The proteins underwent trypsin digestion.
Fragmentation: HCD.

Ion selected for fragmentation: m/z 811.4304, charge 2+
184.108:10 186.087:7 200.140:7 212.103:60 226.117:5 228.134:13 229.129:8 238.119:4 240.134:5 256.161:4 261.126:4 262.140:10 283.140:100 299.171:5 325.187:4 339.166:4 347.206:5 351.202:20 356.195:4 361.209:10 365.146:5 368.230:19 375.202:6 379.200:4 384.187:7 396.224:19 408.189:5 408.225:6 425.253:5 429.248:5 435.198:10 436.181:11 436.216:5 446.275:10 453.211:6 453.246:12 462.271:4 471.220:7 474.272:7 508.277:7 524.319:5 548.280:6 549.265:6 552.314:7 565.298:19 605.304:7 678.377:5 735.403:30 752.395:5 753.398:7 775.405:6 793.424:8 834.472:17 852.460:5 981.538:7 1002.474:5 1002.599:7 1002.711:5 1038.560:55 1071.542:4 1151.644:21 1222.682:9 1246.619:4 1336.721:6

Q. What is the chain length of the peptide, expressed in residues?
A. The peptide has 16 residues.

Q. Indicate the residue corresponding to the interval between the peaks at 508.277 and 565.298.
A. Difference 57.021, in line with glycine (G) (residue mass 57.021).

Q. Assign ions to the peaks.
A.
| m/z | ion |
|---|---|
| 262.140 | y2 +DK |
| 361.209 | y3 +V |
| 508.277 | y4 +F |
| 565.298 | y5 +G |
| 678.377 | y6 +L |
| 735.403 | y7 +G |
| 834.472 | y8 +V |
| 981.538 | y9 +F |
| 1038.560 | y10 +G |
| 1151.644 | y11 +I |
| 1222.682 | y12 +A |
| 1336.721 | y13 +N |
| 471.220 | b5 |
| 453.211 | b5-18 |
| 228.134 | internal-GLG |
| 283.140 | internal-PNA |
| 299.171 | internal-NAI |
| 356.195 | internal-NAIG |
| 375.202 | internal-GLGF |
| 384.187 | internal-TPNA |
| 396.224 | internal-PNAI |
| 453.246 | internal-PNAIG |

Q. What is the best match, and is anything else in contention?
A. STPNAIGFVGLGFVDK (0.99)

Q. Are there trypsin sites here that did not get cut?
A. Zero.

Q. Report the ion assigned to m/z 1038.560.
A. m/z 1038.560 represents y10, namely the last 10 residues (GFVGLGFVDK), charge 1+.